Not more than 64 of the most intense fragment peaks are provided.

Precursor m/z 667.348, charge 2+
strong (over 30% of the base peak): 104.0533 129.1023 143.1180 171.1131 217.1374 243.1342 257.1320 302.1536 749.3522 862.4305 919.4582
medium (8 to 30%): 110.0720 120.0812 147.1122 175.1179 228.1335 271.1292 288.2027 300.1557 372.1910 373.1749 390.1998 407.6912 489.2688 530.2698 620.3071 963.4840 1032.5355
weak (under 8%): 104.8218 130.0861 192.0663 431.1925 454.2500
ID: GLMIGIEMVQDK (prob. 99%)
PTMs: none; Monoisotopic mass: 1332.6781 Da; Species: Homo sapiens; Precursor neutral mass: 1332.681 Da; Order taken from the database: G1-L2, Q10-D11
Peak assignments:
immonium M: 104.0533
y1-18: 129.1023
y1-17: 130.0861
a2: 143.1180
y1: 147.1122
b2: 171.1131
int. VQ: 228.1335
int. IE: 243.1342
int. GIE: 300.1557
b3: 302.1536
y3-18: 372.1910
y3-17: 373.1749
y3: 390.1998
b5-18: 454.2500
y4: 489.2688
y5: 620.3071
y6: 749.3522
y7: 862.4305
y8: 919.4582
y9: 1032.5355

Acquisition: The analysed material came from Homo sapiens. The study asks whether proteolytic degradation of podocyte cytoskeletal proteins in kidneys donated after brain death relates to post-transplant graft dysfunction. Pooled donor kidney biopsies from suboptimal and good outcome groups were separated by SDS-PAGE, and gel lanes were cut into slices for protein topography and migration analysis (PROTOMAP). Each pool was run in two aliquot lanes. The sample: run type: fraction series; material: kidney cortex biopsy, pooled; fraction: gel slice 14. The enzyme used for digestion was trypsin. Instrument for these spectra: Q Exactive HF.